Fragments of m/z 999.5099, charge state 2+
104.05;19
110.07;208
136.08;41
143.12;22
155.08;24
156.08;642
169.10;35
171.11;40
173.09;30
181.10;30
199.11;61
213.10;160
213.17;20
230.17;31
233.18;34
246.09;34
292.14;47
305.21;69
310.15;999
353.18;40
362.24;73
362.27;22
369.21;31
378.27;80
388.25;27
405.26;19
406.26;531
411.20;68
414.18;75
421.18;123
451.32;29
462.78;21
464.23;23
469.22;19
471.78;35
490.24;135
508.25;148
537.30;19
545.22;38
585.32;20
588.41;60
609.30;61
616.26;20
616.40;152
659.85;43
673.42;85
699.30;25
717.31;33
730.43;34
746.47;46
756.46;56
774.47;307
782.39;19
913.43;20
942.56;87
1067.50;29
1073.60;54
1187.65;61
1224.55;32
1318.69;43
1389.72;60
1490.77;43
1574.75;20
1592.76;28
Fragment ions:
y3+	310.15
y1+	156.08
b1+	406.26
b5+	774.47
imm(H)	110.07
y2+	213.10
b3+	616.40
y5+	508.25
y5-H2O+	490.24
b7+	942.56
b4+	673.42
a1+	378.27
int. PAMN	414.18
intact tag	305.21
y4+	411.20
int. TP	199.11
y6+	609.30
b9+	1187.65
a3+	588.41
b11+	1389.72
b5-H2O+	756.46
b8+	1073.60
y3-H2O+	292.14
a5+	746.47
b10+	1318.69
b12+	1490.77
int. IG	171.11
int. PTPG	353.18
int. PAMNM	545.22
int. PA	169.10
int. MN	246.09
y12+	1224.55
int. PIGT	369.21
int. AT	173.09
int. TP-H2O	181.10
y16+	1592.76
int. PG	155.08
int. IG-CO	143.12
int. PAMNMA	616.26
y16-H2O+	1574.75
imm(M)	104.05
int. PIGTPA	537.30
Sequence: [TMTpro]-TPIGTPAMNMATPTPGH (99%)
Modified residues: a TMTpro tag on the N-terminus; Elemental formula: C80[13C]7H141N21[15N]2O26S2; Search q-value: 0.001; From protein: Splicing factor 3B subunit 1 (SF3B1, O75533); Position in protein: 358-374; Organism: Homo sapiens; Termini: one end was not made by the enzyme

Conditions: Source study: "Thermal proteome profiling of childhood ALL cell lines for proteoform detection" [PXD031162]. Organism of origin: Homo sapiens. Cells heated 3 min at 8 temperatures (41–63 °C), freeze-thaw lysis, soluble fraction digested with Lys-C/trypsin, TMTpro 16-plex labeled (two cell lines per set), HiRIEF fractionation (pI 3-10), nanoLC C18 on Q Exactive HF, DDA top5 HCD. The sample: material: cells; health: childhood B cell precursor acute lymphoblastic leukemia; extract: soluble protein after heat treatment; fraction: 55. Digest: trypsin. MS/MS on Q Exactive HF, fragmentation by HCD.